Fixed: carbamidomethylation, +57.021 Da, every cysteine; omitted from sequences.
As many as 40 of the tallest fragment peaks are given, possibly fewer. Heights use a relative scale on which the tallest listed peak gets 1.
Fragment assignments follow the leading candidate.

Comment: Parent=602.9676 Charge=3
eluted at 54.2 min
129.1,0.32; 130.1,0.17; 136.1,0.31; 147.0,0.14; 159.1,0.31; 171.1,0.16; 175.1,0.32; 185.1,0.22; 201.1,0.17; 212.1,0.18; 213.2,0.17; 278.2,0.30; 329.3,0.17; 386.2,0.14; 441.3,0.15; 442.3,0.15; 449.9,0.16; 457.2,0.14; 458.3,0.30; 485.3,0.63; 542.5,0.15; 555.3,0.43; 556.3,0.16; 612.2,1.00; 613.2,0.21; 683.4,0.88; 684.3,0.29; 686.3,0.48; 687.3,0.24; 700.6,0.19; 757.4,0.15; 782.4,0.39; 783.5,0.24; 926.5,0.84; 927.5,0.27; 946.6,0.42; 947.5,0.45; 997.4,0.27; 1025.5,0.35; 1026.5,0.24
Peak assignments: 175.1 y1, 458.3 y3, 555.3 y4, 278.2 y4^2+, 612.2 y5, 683.4 y6, 782.4 y7, 329.3 b3, 386.2 b4, 485.3 b5, 926.5 b10, 1025.5 b11, 129.1 a1, 457.2 a5, 441.3 y8^2+ or y3-NH3, 159.1 imm W, 556.3 y4 isotope, 684.3 y6 isotope, 783.5 y7 isotope, 927.5 b10 isotope, 1026.5 b11 isotope
Ranked matches:
1. RGDGVPDDGGVVAGPPWR, confident, 99%
PTMs: none | Theoretical neutral mass: 1805.8809 Da | Error: +0.0 ppm | Share of listed intensity explained: 64% | Cleavages seen: 10 of 17 | Source protein: FAD dependent oxidoreductase (MSMEI_0621, I7FWQ6) | Location: 443-460 | Taxon: Mycolicibacterium smegmatis | Neutral mass: 1805.881 Da | Order taken from the database: R1-D3, P6-G10, P16-W17

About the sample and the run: The sample is from Mycolicibacterium smegmatis. Sample details: material: whole cells; medium: Middlebrook 7H9; time: mid-exponential phase (OD600 0.8); genotype: nagA deletion mutant. Peptides were produced with trypsin as the protease. The data come from Orbitrap Fusion. Low-resolution MS/MS; allow 0.5 m/z on fragment masses.